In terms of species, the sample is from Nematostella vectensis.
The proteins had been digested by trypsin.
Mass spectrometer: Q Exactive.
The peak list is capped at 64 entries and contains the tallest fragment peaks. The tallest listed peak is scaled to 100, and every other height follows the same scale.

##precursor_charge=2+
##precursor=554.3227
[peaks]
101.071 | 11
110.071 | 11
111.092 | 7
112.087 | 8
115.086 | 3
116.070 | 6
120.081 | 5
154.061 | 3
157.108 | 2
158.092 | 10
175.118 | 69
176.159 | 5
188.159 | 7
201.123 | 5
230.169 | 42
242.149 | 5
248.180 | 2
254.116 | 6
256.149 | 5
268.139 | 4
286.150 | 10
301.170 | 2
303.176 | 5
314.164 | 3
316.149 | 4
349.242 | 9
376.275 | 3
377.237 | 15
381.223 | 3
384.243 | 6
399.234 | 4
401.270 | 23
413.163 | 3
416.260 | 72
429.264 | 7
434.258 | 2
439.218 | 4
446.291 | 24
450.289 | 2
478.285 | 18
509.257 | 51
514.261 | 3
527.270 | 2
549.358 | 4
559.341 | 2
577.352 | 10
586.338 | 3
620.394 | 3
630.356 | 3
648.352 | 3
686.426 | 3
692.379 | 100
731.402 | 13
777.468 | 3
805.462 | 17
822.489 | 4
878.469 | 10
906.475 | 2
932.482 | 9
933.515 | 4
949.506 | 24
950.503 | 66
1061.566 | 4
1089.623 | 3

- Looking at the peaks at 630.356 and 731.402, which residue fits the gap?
  Spacing 101.046 -> threonine (T), residue mass 101.048.

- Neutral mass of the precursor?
  M = (m/z − 1.00728) × 2 = 1106.631 Da.

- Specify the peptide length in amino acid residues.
  A total of 7 residues.

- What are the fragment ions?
  - y1+ +R, 175.12
- y2+ +Q, 303.18
- y3+ +L, 416.26
- y5+ +VD, 630.36
- y6+ +T, 731.40
- b1+ +[TMT6plex]-F, 377.24
- b2+ +T, 478.29
- b3+ +V, 577.35
- b4+ +D, 692.38
- b5+ +L, 805.46
- b6+ +Q, 933.52
- y1-H2O+, 157.11
- y1-NH3+, 158.09
- y2-NH3+, 286.15
- y3-NH3+, 399.23
- y4-NH3+, 514.26
- b3-H2O+, 559.34
- a1+, 349.24
- a2+, 450.29
- a3+, 549.36
- a5+, 777.47
- internal TV, 201.12
- internal LQ, 242.15
- internal TVD, 316.15
- imm(Q), 101.07
- imm(R-NH3), 112.09
- imm(F), 120.08
- whole tag, 230.17

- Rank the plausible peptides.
  [TMT6plex]-FTVDLQR - 0.99

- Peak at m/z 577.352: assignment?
  The signal at m/z 577.352 is annotated b3+: the first 3 residues (FTV), charge 1+.